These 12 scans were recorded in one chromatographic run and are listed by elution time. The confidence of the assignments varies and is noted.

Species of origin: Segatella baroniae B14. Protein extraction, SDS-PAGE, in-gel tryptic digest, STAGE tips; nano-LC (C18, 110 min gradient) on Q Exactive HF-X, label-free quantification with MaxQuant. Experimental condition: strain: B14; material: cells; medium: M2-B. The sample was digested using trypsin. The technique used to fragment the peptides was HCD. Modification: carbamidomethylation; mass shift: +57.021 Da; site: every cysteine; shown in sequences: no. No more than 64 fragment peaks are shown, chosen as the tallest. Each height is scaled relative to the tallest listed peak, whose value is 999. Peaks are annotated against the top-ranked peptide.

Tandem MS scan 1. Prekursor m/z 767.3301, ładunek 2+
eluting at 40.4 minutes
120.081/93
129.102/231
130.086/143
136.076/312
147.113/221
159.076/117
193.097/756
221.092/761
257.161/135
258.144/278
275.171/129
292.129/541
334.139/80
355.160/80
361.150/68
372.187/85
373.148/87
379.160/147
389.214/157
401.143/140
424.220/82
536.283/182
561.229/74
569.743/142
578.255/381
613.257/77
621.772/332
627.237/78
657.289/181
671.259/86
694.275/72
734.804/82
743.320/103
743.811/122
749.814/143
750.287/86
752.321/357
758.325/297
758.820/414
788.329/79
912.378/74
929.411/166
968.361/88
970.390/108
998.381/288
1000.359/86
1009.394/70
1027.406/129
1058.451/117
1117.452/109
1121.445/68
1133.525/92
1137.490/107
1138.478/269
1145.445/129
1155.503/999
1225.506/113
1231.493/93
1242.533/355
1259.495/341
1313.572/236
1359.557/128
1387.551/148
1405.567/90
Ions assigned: 147.11 = y1 +K | 275.17 = y2 +Q | 389.21 = y3 +N | 536.28 = y4 +F | 1058.45 = y9 | 1155.50 = y10 +P | 578.26 = y10^2 | 1242.53 = y11 +S | 621.77 = y11^2 | 1313.57 = y12 +A | 657.29 = y12^2 | 221.09 = b2 +GY | 292.13 = b3 +A | 379.16 = b4 +S | 627.24 = b6 +PE[Cation:Na] | 998.38 = b10 | 1145.45 = b11 +F | 1259.50 = b12 +N | 1387.55 = b13 +Q | 129.10 = y1-18 | 130.09 = y1-17 | 257.16 = y2-18 | 258.14 = y2-17 | 372.19 = y3-17 | 1137.49 = y10-18 | 1138.48 = y10-17 | 569.74 = y10-17^2 | 1225.51 = y11-17 | 613.26 = y11-17^2 | 361.15 = b4-18 | 193.10 = a2 | 970.39 = a10 | 1117.45 = a11 | 1231.49 = a12 | 1359.56 = a13 | 758.33 = prec-18^2 | 758.82 = prec-17^2 | 159.08 = int AS | 120.08 = immonium F | 136.08 = immonium Y
Best match: GYASPEGNAEFNQK, carrying a sodium ion in place of a proton (+21.982 Da) at an undetermined site (very likely)

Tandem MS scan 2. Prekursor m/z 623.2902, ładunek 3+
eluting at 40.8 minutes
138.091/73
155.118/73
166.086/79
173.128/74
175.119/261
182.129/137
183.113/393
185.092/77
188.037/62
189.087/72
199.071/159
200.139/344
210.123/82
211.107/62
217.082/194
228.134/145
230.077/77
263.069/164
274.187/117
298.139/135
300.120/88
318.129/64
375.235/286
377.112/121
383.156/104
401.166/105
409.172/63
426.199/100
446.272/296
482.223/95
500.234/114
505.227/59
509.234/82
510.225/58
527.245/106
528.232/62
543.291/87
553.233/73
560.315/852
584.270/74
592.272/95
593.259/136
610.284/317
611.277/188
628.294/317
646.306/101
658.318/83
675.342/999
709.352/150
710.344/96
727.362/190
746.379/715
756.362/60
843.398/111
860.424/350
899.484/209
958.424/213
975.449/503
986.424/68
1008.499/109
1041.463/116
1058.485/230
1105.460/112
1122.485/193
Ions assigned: 175.12 = y1 +R | 274.19 = y2 +V | 375.24 = y3 +T | 446.27 = y4 +A | 560.32 = y5 +N | 675.34 = y6 +D | 746.38 = y7 +A | 860.42 = y8 +N | 975.45 = y9 +D | 1122.49 = y10 +M[Oxidation] | 611.28 = y11^2 +V | 228.13 = b2 +QV | 646.31 = b6 | 543.29 = y5-17 | 658.32 = y6-17 | 843.40 = y8-17 | 958.42 = y9-17 | 1058.49 = y10-64 | 1105.46 = y10-17 | 553.23 = y10-17^2 | 210.12 = b2-18 | 211.11 = b2-17 | 298.14 = b3-17 | 426.20 = b4-18 | 527.25 = b5-18 | 528.23 = b5-17 | 628.29 = b6-18 | 727.36 = b7-18 | 200.14 = a2 | 189.09 = int SE-28 | 199.07 = int SE-18 | 217.08 = int SE | 230.08 = int DN | 263.07 = int M[Oxidation]D | 300.12 = int SET-18 | 318.13 = int SET | 377.11 = int M[Oxidation]DN
Best match: QVSETTVM[Oxidation]DNADNATVR isolated at M+1 (near certain)
PTMs: oxidation on M8
Explained intensity: 73%
Order not shown by the fragments: Q1-V2, S3-T6

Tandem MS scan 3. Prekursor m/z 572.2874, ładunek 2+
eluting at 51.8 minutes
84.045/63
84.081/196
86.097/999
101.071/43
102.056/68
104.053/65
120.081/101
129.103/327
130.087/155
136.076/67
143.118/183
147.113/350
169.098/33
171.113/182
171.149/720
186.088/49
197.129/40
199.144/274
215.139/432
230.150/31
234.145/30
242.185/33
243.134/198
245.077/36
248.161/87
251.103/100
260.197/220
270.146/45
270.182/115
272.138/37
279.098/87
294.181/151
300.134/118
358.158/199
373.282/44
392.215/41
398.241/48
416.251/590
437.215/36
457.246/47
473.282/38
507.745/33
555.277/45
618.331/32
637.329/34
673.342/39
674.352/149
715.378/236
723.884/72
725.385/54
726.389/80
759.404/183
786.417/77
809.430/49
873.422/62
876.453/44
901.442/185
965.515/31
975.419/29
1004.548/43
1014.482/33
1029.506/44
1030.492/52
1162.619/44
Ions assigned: 147.11 = y1 +K | 248.16 = y2 +T | 416.25 = y4 +PA | 618.33 = y5 +W[Oxidation] | 715.38 = y6 +P | 786.42 = y7 +A | 901.44 = y8 +D | 1030.49 = y9 +E | 243.13 = b2 +LE | 358.16 = b3 +D | 129.10 = y1-18 | 130.09 = y1-17 | 230.15 = y2-18 | 398.24 = y4-18 | 215.14 = a2 | 169.10 = int AP | 245.08 = int ED | 270.15 = int PAT | 272.14 = int PW[Oxidation]-28 | 300.13 = int PW[Oxidation] | 84.05 = immonium E-18 | 84.08 = immonium K-17 | 86.10 = immonium L/I | 102.06 = immonium E
Best match: LEDAPW[Oxidation]PATK (likely)

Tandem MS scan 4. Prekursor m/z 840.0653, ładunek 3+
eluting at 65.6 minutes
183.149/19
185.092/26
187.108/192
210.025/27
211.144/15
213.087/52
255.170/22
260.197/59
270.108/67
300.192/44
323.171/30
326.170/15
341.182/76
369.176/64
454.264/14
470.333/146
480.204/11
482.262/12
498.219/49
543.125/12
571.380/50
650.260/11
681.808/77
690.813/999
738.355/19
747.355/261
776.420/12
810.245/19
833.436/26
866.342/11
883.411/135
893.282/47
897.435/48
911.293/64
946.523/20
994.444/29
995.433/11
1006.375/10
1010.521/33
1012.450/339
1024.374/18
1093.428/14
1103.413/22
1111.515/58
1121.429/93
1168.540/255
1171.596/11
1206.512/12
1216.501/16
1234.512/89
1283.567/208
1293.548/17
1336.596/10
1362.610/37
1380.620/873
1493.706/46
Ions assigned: 897.44 = y8 | 1010.52 = y9 +L | 776.42 = y7-64 | 833.44 = y8-64 | 946.52 = y9-64
Best match: AIGNETLEYGCDAILGPGM[Oxidation]NLHR isolated at M+1 (toss-up) / AIGNETLEYGCDAILGP[Oxidation]GMNLHR isolated at M+1 (long shot)

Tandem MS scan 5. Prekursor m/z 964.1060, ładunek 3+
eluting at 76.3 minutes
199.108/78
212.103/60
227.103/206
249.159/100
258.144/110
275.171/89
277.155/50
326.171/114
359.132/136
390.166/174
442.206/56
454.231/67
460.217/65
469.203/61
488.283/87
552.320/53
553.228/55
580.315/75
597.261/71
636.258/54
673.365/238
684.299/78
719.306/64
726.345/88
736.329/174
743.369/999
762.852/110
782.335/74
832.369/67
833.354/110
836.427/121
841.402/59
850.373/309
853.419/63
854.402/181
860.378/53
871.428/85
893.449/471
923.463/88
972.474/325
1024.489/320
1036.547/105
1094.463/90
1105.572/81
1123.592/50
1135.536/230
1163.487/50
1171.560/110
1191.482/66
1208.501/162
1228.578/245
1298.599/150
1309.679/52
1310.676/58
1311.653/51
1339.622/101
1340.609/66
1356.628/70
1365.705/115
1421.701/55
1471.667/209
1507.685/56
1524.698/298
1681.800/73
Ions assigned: 275.17 = y2 +QK | 488.28 = y4 +NV | 673.37 = y6 +GQ | 836.43 = y7 +Y | 893.45 = y8 +G | 1024.49 = y9 +M | 1171.56 = y10 +F | 1228.58 = y11 +G | 1356.63 = y12 +Q | 1471.67 = y13 +D | 1681.80 = y15 +PI | 841.40 = y15^2 | 212.10 = b2 +NP | 460.22 = b4 +FT | 736.33 = b6 +FE | 850.37 = b7 +N | 1094.46 = b9 +PM[Oxidation] | 1208.50 = b10 +N | 258.14 = y2-17 | 442.21 = b4-18 | 719.31 = b6-17 | 832.37 = b7-18 | 833.35 = b7-17 | 1191.48 = b10-17 | 326.17 = int PID | 454.23 = int PIDQ | 684.30 = int PM[Oxidation]NPID
Best match: NPFTFENPM[Oxidation]NPIDQGFMGYGQNVQK isolated at M+1 (very likely)
PTMs: oxidation on M9
Explained intensity: 44%
Order not shown by the fragments: N1-P2, F3-T4, F5-E6, P8-M9, P11-I12, G20-Q21, N22-V23, Q24-K25

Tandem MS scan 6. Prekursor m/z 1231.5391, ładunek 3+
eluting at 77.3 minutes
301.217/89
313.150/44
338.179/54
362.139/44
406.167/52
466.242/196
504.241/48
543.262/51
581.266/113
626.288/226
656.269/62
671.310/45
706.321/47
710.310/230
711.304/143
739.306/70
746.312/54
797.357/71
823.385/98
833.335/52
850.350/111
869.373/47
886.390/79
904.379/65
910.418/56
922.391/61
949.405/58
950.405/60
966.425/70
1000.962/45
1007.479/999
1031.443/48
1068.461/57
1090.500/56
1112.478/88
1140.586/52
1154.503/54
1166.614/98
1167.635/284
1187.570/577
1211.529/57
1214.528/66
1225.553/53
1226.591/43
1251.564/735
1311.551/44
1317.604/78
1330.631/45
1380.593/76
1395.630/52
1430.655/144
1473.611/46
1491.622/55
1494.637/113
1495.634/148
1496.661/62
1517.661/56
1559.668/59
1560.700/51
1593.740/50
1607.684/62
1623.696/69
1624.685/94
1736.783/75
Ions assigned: 338.18 = y2 +YR | 466.24 = y3 +Q | 581.27 = y4 +D | 710.31 = y5 +E | 823.39 = y6 +I | 910.42 = y7 +S | 1007.48 = y8 +P | 504.24 = y8^2 | 1154.50 = y9 +M[Oxidation] | 1251.56 = y10 +P | 626.29 = y10^2 | 1380.59 = y11 +E | 1494.64 = y12 +N | 1623.70 = y13 +E | 1736.78 = y14 +L | 1559.67 = y25^2 | 362.14 = b3 +EMT | 922.39 = b8 | 1491.62 = b12 | 1187.57 = y10-64 | 1430.66 = y12-64 | 739.31 = y12-17^2 | 1607.68 = y26-18^2 | 656.27 = b6-18 | 904.38 = b8-18 | 1473.61 = b12-18 | 313.15 = int TPN | 1495.63 = y12 M+1
Best match: EMTPNTTFYN[Deamidated]QYVSNYLENEPM[Oxidation]PSIEDQYR isolated at M+2 (toss-up) / EMTPNTTFYNQYVSNYLENEPM[Oxidation]PSIEDQYR isolated at M+3 (long shot) / EMTPNTTFYNQ[Deamidated]YVSNYLENEPM[Oxidation]PSIEDQYR isolated at M+2 (long shot) / EMTPNTTFYNQYVSNYLEN[Deamidated]EPM[Oxidation]PSIEDQYR isolated at M+2 (long shot)

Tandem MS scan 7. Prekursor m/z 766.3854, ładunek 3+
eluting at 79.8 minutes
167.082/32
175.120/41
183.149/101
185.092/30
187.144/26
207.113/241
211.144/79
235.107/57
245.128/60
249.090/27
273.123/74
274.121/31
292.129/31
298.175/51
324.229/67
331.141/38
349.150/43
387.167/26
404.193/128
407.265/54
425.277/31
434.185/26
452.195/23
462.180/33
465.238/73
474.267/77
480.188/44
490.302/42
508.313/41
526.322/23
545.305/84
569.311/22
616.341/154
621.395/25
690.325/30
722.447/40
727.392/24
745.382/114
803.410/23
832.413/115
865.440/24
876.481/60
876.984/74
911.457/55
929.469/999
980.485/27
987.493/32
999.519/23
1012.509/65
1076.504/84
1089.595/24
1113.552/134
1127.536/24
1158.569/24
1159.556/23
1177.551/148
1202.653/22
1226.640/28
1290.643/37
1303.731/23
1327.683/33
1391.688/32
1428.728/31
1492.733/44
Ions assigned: 175.12 = y1 +R | 474.27 = y4 +GIE | 545.31 = y5 +A | 616.34 = y6 +A | 745.38 = y7 +E | 832.41 = y8 +S | 929.47 = y9 +P | 465.24 = y9^2 | 1076.50 = y10 +M[Oxidation] | 1177.55 = y11 +T | 1290.64 = y12 +I | 1391.69 = y13 +T | 1492.73 = y14 +T | 235.11 = b2 +SF | 292.13 = b3 +G | 349.15 = b4 +G | 480.19 = b5 +M | 690.33 = b7 +PI | 803.41 = b8 +L | 911.46 = y9-18 | 1012.51 = y10-64 | 1113.55 = y11-64 | 1226.64 = y12-64 | 1327.68 = y13-64 | 1428.73 = y14-64 | 274.12 = b3-18 | 331.14 = b4-18 | 462.18 = b5-18 | 987.49 = b10-18 | 207.11 = a2 | 452.20 = a5 | 167.08 = int PS-18 | 183.15 = int PI-28 | 185.09 = int PS | 211.14 = int PI | 249.09 = int TM[Oxidation] | 324.23 = int PIL | 425.28 = int PILT | 526.32 = int PILTT
Best match: SFGGMPILTTITM[Oxidation]PSEAAGIER isolated at M+2 (near certain)
PTMs: oxidation on M13
Explained intensity: 77%
Order not shown by the fragments: S1-F2, P6-I7, G19-E21

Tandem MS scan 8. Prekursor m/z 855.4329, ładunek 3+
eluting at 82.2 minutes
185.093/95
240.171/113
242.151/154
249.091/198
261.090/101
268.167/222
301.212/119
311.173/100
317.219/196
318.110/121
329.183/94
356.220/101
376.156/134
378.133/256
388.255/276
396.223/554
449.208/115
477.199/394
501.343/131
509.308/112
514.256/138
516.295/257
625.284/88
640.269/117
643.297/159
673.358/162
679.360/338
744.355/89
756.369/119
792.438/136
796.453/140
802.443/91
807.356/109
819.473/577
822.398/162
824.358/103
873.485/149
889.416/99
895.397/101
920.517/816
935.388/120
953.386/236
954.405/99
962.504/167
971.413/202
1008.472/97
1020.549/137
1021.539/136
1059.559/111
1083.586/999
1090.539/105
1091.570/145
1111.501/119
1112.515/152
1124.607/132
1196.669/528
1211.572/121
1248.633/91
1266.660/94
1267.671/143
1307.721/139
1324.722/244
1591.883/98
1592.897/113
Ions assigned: 317.22 = y3 +GIK | 388.26 = y4 +A | 501.34 = y5 +L | 819.47 = y8 +GNF | 920.52 = y9 +T | 1083.59 = y10 +Y | 1196.67 = y11 +L | 1324.72 = y12 +Q | 1591.88 = y15 +PGL | 796.45 = y15^2 | 249.09 = b2 +TM[Oxidation] | 378.13 = b3 +E | 477.20 = b4 +V | 640.27 = b5 +Y | 971.41 = b8 +TTE | 802.44 = y8-17 | 1307.72 = y12-17 | 185.09 = b2-64 | 824.36 = b7-18 | 953.39 = b8-18 | 449.21 = a4 | 242.15 = int LQ | 268.17 = int PGL | 376.16 = int M[Oxidation]EV | 396.22 = int PGLQ | 509.31 = int PGLQL | 1592.90 = y15 M+1
Best match: TM[Oxidation]EVYTTEPGLQLYTGNFLAGIK isolated at M+2 (near certain)
PTMs: oxidation on M2
Explained intensity: 60%
Order not shown by the fragments: T1-M2, T6-E8, P9-L11, G16-F18, G21-K23

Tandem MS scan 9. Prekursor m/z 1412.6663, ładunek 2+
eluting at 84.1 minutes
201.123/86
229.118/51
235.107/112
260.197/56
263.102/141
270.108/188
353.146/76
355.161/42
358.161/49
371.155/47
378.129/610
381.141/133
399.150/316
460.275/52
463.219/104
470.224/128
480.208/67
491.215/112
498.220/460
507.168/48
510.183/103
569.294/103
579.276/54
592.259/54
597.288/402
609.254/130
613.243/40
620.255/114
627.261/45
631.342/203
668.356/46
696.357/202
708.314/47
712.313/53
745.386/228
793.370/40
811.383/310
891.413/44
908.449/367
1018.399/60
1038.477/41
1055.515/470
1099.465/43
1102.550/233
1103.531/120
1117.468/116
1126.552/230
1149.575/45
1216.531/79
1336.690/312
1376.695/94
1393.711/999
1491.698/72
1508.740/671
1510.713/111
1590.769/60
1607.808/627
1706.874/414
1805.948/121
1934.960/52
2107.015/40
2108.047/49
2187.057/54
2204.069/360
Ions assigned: 260.20 = y2 +LK | 460.28 = y4 +AE | 631.34 = y6 +GN | 745.39 = y7 +N | 908.45 = y8 +Y | 1055.52 = y9 +F | 1126.55 = y10 +A | 1336.69 = y12 +PL | 1393.71 = y13 +G | 1508.74 = y14 +D | 1607.81 = y15 +V | 1706.87 = y16 +V | 1805.95 = y17 +V | 2107.02 = y20 +GDE | 2204.07 = y21 +P | 1102.55 = y21^2 | 263.10 = b2 +DF | 378.13 = b3 +D | 491.22 = b4 +I | 620.26 = b5 +E | 1018.40 = b9 | 1117.47 = b10 +V | 1216.53 = b11 +V | 891.41 = y8-17 | 1038.48 = y9-17 | 1376.70 = y13-17 | 1491.70 = y14-17 | 1590.77 = y15-17 | 2187.06 = y21-17 | 1099.47 = b10-18 | 235.11 = a2 | 463.22 = a4 | 592.26 = a5 | 201.12 = int DI-28 | 229.12 = int DI | 270.11 = int PGD | 358.16 = int DIE | 399.15 = int EPGD | 498.22 = int PGDEV | 597.29 = int PGDEVV
Best match: DFDIEPGDEVVVDGPLAFYNGNAELK isolated at M+1 (near certain)
PTMs: none
Explained intensity: 81%
Order not shown by the fragments: D1-F2, G7-E9, P15-L16, G21-N22, A23-E24, L25-K26

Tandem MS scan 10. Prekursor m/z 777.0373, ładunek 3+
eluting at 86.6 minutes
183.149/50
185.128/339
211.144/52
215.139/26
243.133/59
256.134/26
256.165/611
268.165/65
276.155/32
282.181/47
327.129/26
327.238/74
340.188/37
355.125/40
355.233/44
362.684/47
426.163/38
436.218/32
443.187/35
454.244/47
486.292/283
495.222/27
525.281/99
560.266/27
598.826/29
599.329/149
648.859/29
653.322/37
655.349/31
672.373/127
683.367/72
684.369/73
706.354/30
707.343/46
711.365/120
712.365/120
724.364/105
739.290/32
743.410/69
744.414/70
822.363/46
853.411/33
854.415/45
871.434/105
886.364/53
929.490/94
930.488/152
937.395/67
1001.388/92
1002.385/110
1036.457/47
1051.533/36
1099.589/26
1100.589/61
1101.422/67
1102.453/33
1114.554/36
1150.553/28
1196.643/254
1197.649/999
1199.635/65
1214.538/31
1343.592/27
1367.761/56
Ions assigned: 495.22 = y4 | 739.29 = y6 +DE | 886.36 = y7 +F | 1001.39 = y8 +D | 443.19 = b5 | 653.32 = b7 +PI | 724.36 = b8 +A | 871.43 = b9 +F | 560.27 = y5-64 | 822.36 = y7-64 | 937.40 = y8-64 | 1036.46 = y9-64 | 355.13 = b4-17 | 426.16 = b5-17 | 706.35 = b8-18 | 707.34 = b8-17 | 853.41 = b9-18 | 854.42 = b9-17 | 1002.39 = y8 M+1
Best match: QGDAAPIAFIELVDFDENM[Oxidation]SK isolated at M+3 (very likely)
PTMs: oxidation on M19
Explained intensity: 17%
Order not shown by the fragments: Q1-A5, P6-I7, I10-V13, D16-E17, N18-K21

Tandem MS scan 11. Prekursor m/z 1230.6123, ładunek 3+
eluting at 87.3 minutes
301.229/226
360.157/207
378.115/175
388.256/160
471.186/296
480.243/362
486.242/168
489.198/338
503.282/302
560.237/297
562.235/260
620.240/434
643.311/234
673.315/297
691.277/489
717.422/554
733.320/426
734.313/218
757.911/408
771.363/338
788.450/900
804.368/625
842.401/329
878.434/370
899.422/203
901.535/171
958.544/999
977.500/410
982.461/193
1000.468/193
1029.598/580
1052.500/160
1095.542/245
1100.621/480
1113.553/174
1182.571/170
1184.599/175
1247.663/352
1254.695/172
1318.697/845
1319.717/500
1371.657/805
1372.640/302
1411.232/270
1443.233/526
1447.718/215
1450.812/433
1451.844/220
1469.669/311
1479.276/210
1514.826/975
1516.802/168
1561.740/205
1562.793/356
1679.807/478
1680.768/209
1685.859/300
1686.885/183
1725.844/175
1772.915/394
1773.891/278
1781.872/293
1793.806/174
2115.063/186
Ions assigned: 388.26 = y3 +QLK | 503.28 = y4 +D | 717.42 = y6 +TL | 788.45 = y7 +A | 901.54 = y8 +I | 958.54 = y9 +G | 1029.60 = y10 +A | 1100.62 = y11 +A | 1247.66 = y12 +M[Oxidation] | 1318.70 = y13 +A | 1514.83 = y15 +PV | 757.91 = y15^2 | 1685.86 = y17 +GN | 1772.92 = y18 +S | 1443.23 = y29^2 | 489.20 = b4 | 620.24 = b5 +M | 733.32 = b6 +L | 804.37 = b7 +A | 1254.70 = y13-64 | 878.43 = y18-17^2 | 1113.55 = y23-17^2 | 1411.23 = y29-64^2 | 471.19 = b4-18 | 360.16 = int IMD | 378.12 = int MDM | 480.24 = int PEGPV | 643.31 = int PEGPVY
Best match: EIMDMLAPEGPVYQAGTLSGNPVAM[Oxidation]AAGIATLDQLK isolated at M+1 (very likely)
PTMs: oxidation on M25
Explained intensity: 54%
Order not shown by the fragments: E1-D4, P8-L18, G20-N21, P22-V23, T31-L32, Q34-K36

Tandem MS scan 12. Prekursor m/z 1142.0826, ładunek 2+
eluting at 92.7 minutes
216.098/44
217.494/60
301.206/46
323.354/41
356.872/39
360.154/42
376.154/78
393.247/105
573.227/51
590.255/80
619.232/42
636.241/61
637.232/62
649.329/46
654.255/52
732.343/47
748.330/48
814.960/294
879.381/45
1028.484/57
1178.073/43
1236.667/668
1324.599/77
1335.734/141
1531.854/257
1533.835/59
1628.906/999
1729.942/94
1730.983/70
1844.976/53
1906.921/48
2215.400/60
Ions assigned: 649.33 = y5 | 1236.67 = y10 | 1335.73 = y11 +V | 1531.85 = y13 +PV | 1628.91 = y14 +P | 814.96 = y14^2 | 1729.94 = y15 +T | 654.26 = b6 | 590.26 = b6-64 | 636.24 = b6-18 | 637.23 = b6-17 | 1028.48 = b10-18 | 216.10 = int NT | 393.25 = int PPVV
Best match: GSM[Oxidation]FNTPPVVPIYTLMETLR isolated at M+1 (very likely)
PTMs: oxidation on M3
Explained intensity: 76%
Order not shown by the fragments: G1-N5, P8-V9, P11-L15, M16-R20